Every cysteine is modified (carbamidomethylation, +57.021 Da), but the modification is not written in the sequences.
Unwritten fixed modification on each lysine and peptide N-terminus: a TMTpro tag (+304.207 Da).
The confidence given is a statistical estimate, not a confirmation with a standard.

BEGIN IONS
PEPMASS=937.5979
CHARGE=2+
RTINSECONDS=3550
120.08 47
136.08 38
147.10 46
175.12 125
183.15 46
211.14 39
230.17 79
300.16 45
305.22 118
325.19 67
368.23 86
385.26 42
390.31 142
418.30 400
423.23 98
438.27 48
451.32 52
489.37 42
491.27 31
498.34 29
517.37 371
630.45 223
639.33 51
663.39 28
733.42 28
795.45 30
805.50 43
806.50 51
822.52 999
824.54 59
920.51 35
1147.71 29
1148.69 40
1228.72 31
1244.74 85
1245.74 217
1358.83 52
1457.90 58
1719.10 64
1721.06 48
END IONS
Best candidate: LVLPPLDPLNLPLR (99%)
Modified residues: only the fixed ones; Theoretical neutral mass: 1873.1725 Da; Precursor error: +4.6 ppm; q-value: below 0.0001; Protein match: Superkiller complex protein 2 (Skic2, Q6NZR5); Location: 7-20; Protein's organism: Mus musculus; Measured neutral mass: 1873.181 Da; Residues the ladder does not order: P4-D7, P8-N10, P12-L13
Interpreted peaks:
y1: 175.12
y3: 385.26
y4: 498.34
y7: 822.52
y11: 1244.74
b1: 418.30
b2: 517.37
b3: 630.45
y3-NH3: 368.23
y7-NH3: 805.50
b10-H2O: 1358.83
a1: 390.31
a2: 489.37
int. LP-CO: 183.15
int. LP: 211.14
int. PLN: 325.19
int. PPLD: 423.23
int. PLNL: 438.27
tag ion: 305.22

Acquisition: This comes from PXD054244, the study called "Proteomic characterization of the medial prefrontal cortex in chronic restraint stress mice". Sample source (organism): Mus musculus. Conditions of this sample: material: medial prefrontal cortex. The peptides come from proteins digested with trypsin. Analysis was carried out on Orbitrap Fusion Lumos.